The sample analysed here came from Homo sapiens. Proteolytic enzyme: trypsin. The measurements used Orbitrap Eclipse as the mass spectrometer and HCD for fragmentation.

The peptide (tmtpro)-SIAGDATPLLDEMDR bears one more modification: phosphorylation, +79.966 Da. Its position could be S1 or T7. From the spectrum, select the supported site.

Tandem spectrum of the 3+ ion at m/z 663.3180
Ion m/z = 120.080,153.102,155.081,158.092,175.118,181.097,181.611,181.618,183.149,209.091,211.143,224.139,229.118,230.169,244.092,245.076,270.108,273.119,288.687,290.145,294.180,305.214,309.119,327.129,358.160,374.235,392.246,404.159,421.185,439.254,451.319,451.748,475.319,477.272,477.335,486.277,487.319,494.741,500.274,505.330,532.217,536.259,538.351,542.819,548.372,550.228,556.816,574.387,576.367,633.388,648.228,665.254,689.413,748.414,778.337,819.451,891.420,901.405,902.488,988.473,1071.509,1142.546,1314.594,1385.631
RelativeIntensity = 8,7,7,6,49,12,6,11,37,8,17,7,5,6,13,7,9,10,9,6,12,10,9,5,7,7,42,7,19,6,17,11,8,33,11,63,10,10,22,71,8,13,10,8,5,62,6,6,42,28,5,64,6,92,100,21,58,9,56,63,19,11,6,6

b2 at 505.330, b3 at 576.367 and b5 at 748.414: consistent with T7, not with S1. Modification site T7, peptide (tmtpro)-SIAGDAT(ph)PLLDEMDR.

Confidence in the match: 99%
Peak identities:
158.092 → y1-NH3
175.118 → y1
183.149 → int PL-CO
211.143 → int PL
229.118 → int LD
244.092 → int AGD
245.076 → int DE
273.119 → y2-NH3
290.145 → y2
305.214 → intact tag
358.160 → int LDE
392.246 → b1
404.159 → y3-NH3
421.185 → y3
439.254 → int PLLD
477.335 → a2
487.319 → b2-H2O
494.741 → y8++
505.330 → b2
532.217 → y4-H2O
536.259 → y9-H3PO4++
548.372 → a3
550.228 → y4
576.367 → b3
633.388 → b4
648.228 → y5-NH3
665.254 → y5
748.414 → b5
778.337 → y6
819.451 → b6
891.420 → y7
902.488 → b7-H3PO4
988.473 → y8
1071.509 → y9-H3PO4
1142.546 → y10-H3PO4
1314.594 → y12-H3PO4
1385.631 → y13-H3PO4